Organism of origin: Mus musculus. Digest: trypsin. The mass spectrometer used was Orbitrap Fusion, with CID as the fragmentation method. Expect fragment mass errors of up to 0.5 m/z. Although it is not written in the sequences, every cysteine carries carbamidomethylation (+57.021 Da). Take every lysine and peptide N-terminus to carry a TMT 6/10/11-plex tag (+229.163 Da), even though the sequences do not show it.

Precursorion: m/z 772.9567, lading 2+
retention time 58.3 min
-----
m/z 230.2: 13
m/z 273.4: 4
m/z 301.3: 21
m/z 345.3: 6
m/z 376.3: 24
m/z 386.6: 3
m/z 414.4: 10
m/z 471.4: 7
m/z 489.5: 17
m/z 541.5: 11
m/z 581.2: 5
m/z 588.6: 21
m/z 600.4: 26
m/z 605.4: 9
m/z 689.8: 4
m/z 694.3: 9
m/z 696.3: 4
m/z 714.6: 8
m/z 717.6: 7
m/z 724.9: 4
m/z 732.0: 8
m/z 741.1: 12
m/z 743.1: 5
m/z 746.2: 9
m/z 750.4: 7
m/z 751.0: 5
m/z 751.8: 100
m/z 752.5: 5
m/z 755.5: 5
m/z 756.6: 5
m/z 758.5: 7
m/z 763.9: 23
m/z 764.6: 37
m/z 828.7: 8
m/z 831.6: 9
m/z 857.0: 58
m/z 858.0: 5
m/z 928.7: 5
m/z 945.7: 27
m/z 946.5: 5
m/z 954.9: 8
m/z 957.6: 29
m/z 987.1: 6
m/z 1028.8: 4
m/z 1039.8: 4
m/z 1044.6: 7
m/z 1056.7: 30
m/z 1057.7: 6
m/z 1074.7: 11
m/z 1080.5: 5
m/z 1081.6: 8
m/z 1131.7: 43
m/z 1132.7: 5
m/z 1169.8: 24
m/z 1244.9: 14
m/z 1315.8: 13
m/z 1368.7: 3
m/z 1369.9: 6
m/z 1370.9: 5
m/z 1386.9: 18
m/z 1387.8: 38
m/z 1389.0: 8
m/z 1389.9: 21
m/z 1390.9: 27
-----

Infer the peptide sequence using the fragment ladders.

Precursor (2+) at m/z 772.9567: neutral mass 1543.899 Da.

Reading from the C-terminal end, the y series starts at water plus a proton (19.018):
y1 376.3: +357.3 = K(+229.16)
y2 489.5: +113.2 = L/I
y3 588.6: +99.1 = V
y4 717.6: +129.0 = E
y5 831.6: +114.0 = N
y6 945.7: +114.1 = N
y7 1074.7: +129.0 = E
y8 1131.7: +57.0 = G
y9 1244.9: +113.2 = L/I
Final y -> MH+: 300.0 = A with the terminal +229.16

Take a proton (1.007) as the start and read the b series from the N-terminus:
b1 301.3: +300.3 = A with the terminal +229.16
b2 414.4: +113.1 = L/I
b3 471.4: +57.0 = G
b4 600.4: +129.0 = E
b5 714.6: +114.2 = N
b6 828.7: +114.1 = N
b7 957.6: +128.9 = E
b8 1056.7: +99.1 = V
b9 1169.8: +113.1 = L/I
(MH+ - H2O) less the final b ion: 357.1 = K(+229.16)

The spectrum matches ALGENNEVLK, whose calculated mass is 1543.898 Da. The ladders do not distinguish L from I.

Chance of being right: 99%
Annotated peaks: {"a1": 273.4, "b1": 301.3, "y1": 376.3, "b2": 414.4, "b3": 471.4, "y2": 489.5, "y3": 588.6, "b4": 600.4, "b5": 714.6, "y4": 717.6, "parent-H2O^2": 763.9, "b6": 828.7, "y5": 831.6, "y6-NH3": 928.7, "y6": 945.7, "b7": 957.6, "b8": 1056.7, "y7": 1074.7, "y8": 1131.7, "y8 isotope": 1132.7, "b9": 1169.8, "y9": 1244.9}